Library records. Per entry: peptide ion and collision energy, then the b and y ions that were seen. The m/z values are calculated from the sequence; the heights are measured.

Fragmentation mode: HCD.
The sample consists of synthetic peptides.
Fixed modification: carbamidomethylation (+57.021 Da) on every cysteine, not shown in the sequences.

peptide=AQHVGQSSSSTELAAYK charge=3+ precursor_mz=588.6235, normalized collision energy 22
882.4567: 100.0 y_8
795.4247: 91.3 y_7
969.4888: 88.6 y_9
694.3770: 80.6 y_6
565.3344: 53.6 y_5
452.2504: 32.4 y_4
441.7320: 32.2 y_8++
398.1908: 31.2 b_8++
621.3104: 30.4 b_6
600.2680: 28.4 b_12++
381.2133: 26.1 y_3
708.3423: 24.4 b_7
310.1761: 22.4 y_2
485.2480: 18.2 y_9++
354.6748: 17.7 b_7++
1056.5208: 15.6 y_10
656.8101: 14.8 b_13++
782.8837: 14.4 y_15++
436.2303: 13.5 b_4
692.3286: 12.3 b_14++
147.1128: 12.2 y_1
535.7467: 12.0 b_11++
727.8472: 11.2 b_15++
572.2800: 11.2 y_11++
200.1030: 10.4 b_2
1143.5529: 10.3 y_11
311.1588: 8.1 b_6++
337.1619: 8.0 b_3
714.3542: 7.8 y_14++
809.3788: 7.3 b_16++

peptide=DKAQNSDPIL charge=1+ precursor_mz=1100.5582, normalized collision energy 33
759.3268: 100.0 b_7
342.2387: 24.0 y_3
443.2249: 20.9 b_4
644.2998: 16.6 b_6
557.2678: 14.9 b_5
969.4636: 13.6 b_9
315.1663: 12.1 b_3
244.1292: 9.8 b_2
457.2657: 4.4 y_4
856.3795: 2.4 b_8
985.5313: 2.4 y_9
786.3992: 2.2 y_7
245.1860: 1.8 y_2
857.4363: 1.7 y_8
658.3406: 0.9 y_6

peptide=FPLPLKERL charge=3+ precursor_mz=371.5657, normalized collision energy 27
378.2423: 100.0 y_6++
755.4774: 90.3 y_6
545.3406: 23.2 y_4
483.3108: 19.8 y_8++
434.7844: 18.3 y_7++
658.4246: 13.5 y_5
417.2456: 11.5 y_3
868.5615: 2.9 y_7
288.2030: 2.5 y_2
245.1284: 2.3 b_2
329.7159: 2.0 y_5++
358.2125: 2.0 b_3
273.1739: 1.4 y_4++
455.2653: 1.4 b_4
132.1019: 1.2 y_1
209.1264: 0.8 y_3++
348.7258: 0.3 b_6++

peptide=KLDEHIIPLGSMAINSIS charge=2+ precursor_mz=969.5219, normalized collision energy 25
849.4828: 100.0 b_7
917.0005: 67.8 b_17++
860.4586: 64.9 b_16++
1089.5609: 52.2 y_11
703.3790: 33.6 b_13++
759.9211: 28.4 b_14++
816.9425: 26.2 b_15++
736.3988: 22.3 b_6
1059.6198: 7.7 b_9
420.2089: 7.2 y_4
1202.6449: 6.7 y_12
667.8605: 5.3 b_12++
1518.8348: 5.2 b_14
357.2133: 4.6 b_3
1405.7509: 4.4 b_13
623.3148: 3.8 b_5
533.2930: 3.5 y_5
879.4241: 3.2 y_9
1334.7137: 3.2 b_12
1203.6732: 2.6 b_11
219.1339: 2.6 y_2
602.3402: 2.4 b_11++
486.2558: 2.1 b_4
905.4744: 1.7 y_17++
946.5356: 1.4 b_8

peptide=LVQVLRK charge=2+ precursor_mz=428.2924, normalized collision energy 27
643.4250: 100.0 y_5
213.1598: 25.2 b_2
515.3664: 24.9 y_4
371.7503: 22.5 y_6++
322.2161: 22.4 y_5++
742.4934: 9.0 y_6
341.2183: 8.9 b_3
416.2980: 8.7 y_3
147.1128: 4.7 y_1
709.4719: 3.1 b_6
303.2139: 2.9 y_2
440.2867: 1.6 b_4
355.2396: 1.2 b_6++

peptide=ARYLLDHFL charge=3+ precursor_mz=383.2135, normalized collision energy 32
228.1455: 100.0 b_2
391.2088: 98.6 b_3
504.2929: 64.6 b_4
531.2562: 27.8 y_4
416.2292: 19.6 y_3
732.4039: 16.1 b_6
644.3402: 10.9 y_5
279.1703: 8.3 y_2
132.1019: 6.2 y_1
435.2350: 3.1 b_7++
617.3770: 2.2 b_5

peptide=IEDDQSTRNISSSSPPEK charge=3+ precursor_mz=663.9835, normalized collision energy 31
874.4083: 100.0 y_16++
938.9296: 67.0 y_17++
470.2609: 38.5 y_4
243.1339: 24.4 b_2
818.3890: 20.2 y_8
759.3813: 19.5 y_14++
816.8948: 19.2 y_15++
695.3521: 15.1 y_13++
731.3570: 10.0 y_7
1059.4701: 6.6 b_9
557.2930: 5.9 y_5
530.2387: 5.6 b_9++
651.8361: 5.5 y_12++
373.2082: 5.3 y_3
644.3250: 4.7 y_6
358.1609: 3.6 b_3
147.1128: 3.0 y_1
601.3122: 2.6 y_11++
931.4731: 1.9 y_9
473.1878: 1.7 b_4
586.7808: 1.5 b_10++
945.4272: 1.3 b_8
1045.5160: 1.2 y_10
1172.5542: 0.6 b_10
276.1554: 0.6 y_2
630.2968: 0.5 b_11++
1201.6172: 0.5 y_11

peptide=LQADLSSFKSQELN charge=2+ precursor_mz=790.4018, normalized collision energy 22
242.1499: 100.0 b_2
724.3750: 79.2 b_13++
667.8329: 66.4 b_12++
1039.5055: 47.8 y_9
1338.6536: 45.2 y_12
246.1448: 37.8 y_2
428.2140: 36.8 b_4
541.2980: 35.0 b_5
313.1870: 30.2 b_3
952.4734: 27.9 y_8
718.3730: 22.6 y_6
715.3621: 21.9 b_7
1334.6587: 20.2 b_12
133.0608: 20.2 y_1
628.3301: 17.2 b_6
865.4414: 16.9 y_7
1267.6165: 13.8 y_11
1152.5895: 12.8 y_10
733.8597: 11.0 y_13++
862.4305: 10.4 b_8
1205.6161: 9.2 b_11
375.1874: 9.1 y_3
590.2780: 8.7 y_5
990.5255: 6.4 b_9
1447.7427: 5.3 b_13
603.3117: 4.1 b_11++
669.8304: 3.5 y_12++
503.2460: 3.2 y_4
1077.5575: 3.0 b_10
576.7984: 0.5 y_10++

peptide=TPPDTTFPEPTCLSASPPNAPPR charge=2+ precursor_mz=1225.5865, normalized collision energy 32
1690.8218: 100.0 y_16
748.4100: 73.3 y_7
1464.7263: 51.9 y_14
760.3512: 42.5 b_7
369.2245: 38.1 y_3
1175.0626: 34.4 y_22++
199.1077: 31.4 b_2
411.1874: 30.7 b_4
993.5112: 22.7 y_10
175.1190: 21.9 y_1
835.4421: 21.8 y_8
512.2351: 20.9 b_5
1837.8901: 14.2 y_17
613.2828: 12.7 b_6
986.4465: 12.1 b_9
845.9145: 10.4 y_16++
919.4487: 9.9 y_17++
732.8668: 9.6 y_14++
440.2616: 9.4 y_4
906.4792: 9.3 y_9
1266.6260: 9.0 y_12
1106.5953: 8.9 y_11
1593.7689: 7.5 y_15
651.3573: 7.1 y_6
1938.9379: 6.5 y_18
1367.6736: 3.9 y_13
296.1605: 3.8 b_3
1126.5363: 3.6 y_21++
857.4039: 3.4 b_8
272.1717: 3.3 y_2
554.3045: 1.3 y_5

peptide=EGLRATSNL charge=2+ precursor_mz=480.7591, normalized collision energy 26
829.4163: 100.0 b_8
132.1019: 66.3 y_1
715.3734: 46.9 b_7
628.3413: 21.8 b_6
246.1448: 21.4 y_2
661.3628: 8.1 y_6
187.0713: 7.2 b_2
415.2118: 6.7 b_8++
333.1768: 6.5 y_3
456.2565: 5.6 b_4
527.2936: 4.1 b_5